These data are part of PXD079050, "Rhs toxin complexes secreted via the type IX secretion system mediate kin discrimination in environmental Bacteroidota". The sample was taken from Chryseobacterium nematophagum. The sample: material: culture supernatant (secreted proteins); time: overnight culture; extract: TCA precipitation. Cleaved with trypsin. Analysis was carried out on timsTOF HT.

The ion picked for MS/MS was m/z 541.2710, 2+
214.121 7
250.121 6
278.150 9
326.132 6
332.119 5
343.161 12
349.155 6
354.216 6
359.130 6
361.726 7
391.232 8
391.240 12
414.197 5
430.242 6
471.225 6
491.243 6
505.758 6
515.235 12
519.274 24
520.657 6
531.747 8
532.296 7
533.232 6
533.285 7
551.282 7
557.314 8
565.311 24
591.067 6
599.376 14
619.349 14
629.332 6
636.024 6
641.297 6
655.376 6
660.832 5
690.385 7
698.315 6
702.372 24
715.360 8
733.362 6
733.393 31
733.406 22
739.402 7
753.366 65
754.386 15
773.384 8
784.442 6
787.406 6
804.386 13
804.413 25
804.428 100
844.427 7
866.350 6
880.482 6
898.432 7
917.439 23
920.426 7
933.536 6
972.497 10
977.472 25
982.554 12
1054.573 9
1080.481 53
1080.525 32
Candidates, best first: {"NYANVELMK": 0.99}
Modifications: none | Formula: C47H76N12O15S | Calculated monoisotopic mass: 1080.5274 Da | Matched intensity: 26% | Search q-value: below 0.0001 | Source protein: Outer membrane protein assembly factor BamD (bamD, A0A3M7TGE9)
Peak annotations: {"y2 +MK": 278.150, "y3 +L": 391.240, "y5 +VE": 619.349, "y6 +N": 733.393, "y7 +A": 804.428, "b3 +NYA": 349.155, "b7": 804.386, "y7-17": 787.406, "b3-17": 332.119, "a2": 250.121, "internal NVE": 343.161, "internal ANVE": 414.197}